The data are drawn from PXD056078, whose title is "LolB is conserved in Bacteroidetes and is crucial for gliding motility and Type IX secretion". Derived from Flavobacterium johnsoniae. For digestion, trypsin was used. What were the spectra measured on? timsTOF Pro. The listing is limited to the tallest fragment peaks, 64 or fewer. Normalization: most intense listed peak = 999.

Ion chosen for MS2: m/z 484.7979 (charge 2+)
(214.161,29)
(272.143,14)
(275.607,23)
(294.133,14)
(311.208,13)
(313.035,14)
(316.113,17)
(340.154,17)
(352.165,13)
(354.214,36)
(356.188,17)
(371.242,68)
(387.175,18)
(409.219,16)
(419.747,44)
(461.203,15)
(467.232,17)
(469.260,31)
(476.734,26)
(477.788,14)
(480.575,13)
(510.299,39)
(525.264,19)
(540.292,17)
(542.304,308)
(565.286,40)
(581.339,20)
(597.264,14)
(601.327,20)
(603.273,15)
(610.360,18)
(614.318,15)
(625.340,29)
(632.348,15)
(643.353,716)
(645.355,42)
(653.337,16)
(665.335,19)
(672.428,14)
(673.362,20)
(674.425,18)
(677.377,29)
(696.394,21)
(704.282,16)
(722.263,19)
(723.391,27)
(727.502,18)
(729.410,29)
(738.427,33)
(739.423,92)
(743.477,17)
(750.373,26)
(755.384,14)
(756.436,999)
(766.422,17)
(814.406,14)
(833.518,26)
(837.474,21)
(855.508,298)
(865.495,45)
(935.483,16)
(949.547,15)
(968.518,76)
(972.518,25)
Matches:
1. IVLTGNPVR - 0.99
Chemical formula: C43H77N13O12
Theoretical neutral mass: 967.5815 Da
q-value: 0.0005
Order not shown by the fragments: G5-N6, P7-R9
Assigned peaks:
y3-NH3: 354.214
y3: 371.242
y8-NH3++: 419.747
y5: 542.304
b6-NH3: 581.339
y6-H2O: 625.340
y6: 643.353
y7-H2O: 738.427
y7: 756.436
y8: 855.508